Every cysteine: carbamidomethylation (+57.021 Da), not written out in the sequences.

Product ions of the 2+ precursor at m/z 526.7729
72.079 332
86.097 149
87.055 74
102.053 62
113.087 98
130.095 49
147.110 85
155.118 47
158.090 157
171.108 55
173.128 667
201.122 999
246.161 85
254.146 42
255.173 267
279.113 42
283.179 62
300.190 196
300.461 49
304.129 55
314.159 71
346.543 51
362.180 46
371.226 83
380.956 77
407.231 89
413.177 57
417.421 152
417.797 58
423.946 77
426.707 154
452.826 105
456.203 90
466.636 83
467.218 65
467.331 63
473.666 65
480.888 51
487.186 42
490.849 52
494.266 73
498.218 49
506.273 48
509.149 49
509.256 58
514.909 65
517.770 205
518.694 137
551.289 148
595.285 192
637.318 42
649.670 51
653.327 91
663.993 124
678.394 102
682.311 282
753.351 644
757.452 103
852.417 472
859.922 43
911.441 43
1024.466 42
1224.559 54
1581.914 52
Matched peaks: {"y5+": 595.285, "y6+ +S": 682.311, "y7+ +A": 753.351, "y8+ +V": 852.417, "y8++": 426.707, "b2+ +SL": 201.122, "b3+ +V": 300.190, "b4+ +A": 371.226, "y1-NH3+": 158.090, "a2+": 173.128, "immonium V": 72.079, "immonium L/I": 86.097}
Leading candidate: SLVASSFADR (confidence 0.90)
PTMs: none; Explained intensity: 52%; Cleavages seen: 4 of 9; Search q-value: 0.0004; Precursor neutral mass: 1051.531 Da; Order taken from the database: S1-L2, S6-R10

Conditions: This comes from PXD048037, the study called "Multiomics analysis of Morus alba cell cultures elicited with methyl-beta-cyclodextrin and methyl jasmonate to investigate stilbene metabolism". Sample organism: Morus alba. Digest: trypsin. Tandem mass spectra were obtained on 6550 iFunnel Q-TOF LC/MS by means of CID fragmentation.